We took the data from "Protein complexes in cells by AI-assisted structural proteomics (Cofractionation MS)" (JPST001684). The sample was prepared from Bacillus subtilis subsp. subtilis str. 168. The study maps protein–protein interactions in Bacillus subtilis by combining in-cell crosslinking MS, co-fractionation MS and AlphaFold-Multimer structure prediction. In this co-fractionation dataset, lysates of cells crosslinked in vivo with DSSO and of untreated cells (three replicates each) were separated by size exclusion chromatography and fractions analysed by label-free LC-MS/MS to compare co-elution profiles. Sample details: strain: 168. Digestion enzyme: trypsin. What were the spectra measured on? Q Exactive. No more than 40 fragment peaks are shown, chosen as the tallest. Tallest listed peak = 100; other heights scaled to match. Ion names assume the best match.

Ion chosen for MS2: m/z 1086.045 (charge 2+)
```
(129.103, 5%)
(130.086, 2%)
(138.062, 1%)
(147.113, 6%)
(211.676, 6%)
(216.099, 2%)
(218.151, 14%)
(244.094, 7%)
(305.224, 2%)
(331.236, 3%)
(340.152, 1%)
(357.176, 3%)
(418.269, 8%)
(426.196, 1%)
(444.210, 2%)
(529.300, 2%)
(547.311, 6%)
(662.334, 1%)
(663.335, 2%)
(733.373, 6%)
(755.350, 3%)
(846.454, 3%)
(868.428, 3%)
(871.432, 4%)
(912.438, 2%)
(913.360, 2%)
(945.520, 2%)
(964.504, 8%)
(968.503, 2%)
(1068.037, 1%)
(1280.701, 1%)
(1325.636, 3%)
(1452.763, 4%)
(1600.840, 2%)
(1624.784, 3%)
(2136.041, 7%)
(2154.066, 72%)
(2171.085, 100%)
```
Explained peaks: 129.103 y_1-H2O, 130.086 y_1-NH3, 147.113 y_1, 216.099 a_2, 218.151 y_2, 244.094 b_2, 331.236 y_3, 340.152 b_3-NH3, 357.176 b_3, 418.269 y_4, 426.196 b_4-H2O, 444.210 b_4, 529.300 y_5-H2O, 547.311 y_5, 662.334 y_6, 733.373 y_7, 846.454 y_8, 913.360 b_8, 945.520 y_9, 964.504 y_18 2+, 1325.636 b_12, 1452.763 y_14, 1624.784 b_15, 2171.085 precursor
Leading candidate: QDLSQFGDSLLVIADESLAK, carrying a sodium ion in place of a proton (+21.982 Da) at an undetermined site
Match confidence: 0.90
Protein: Protein YloV (yloV, O34751)
Position in protein: 264-283
Neutral mass: 2170.075 Da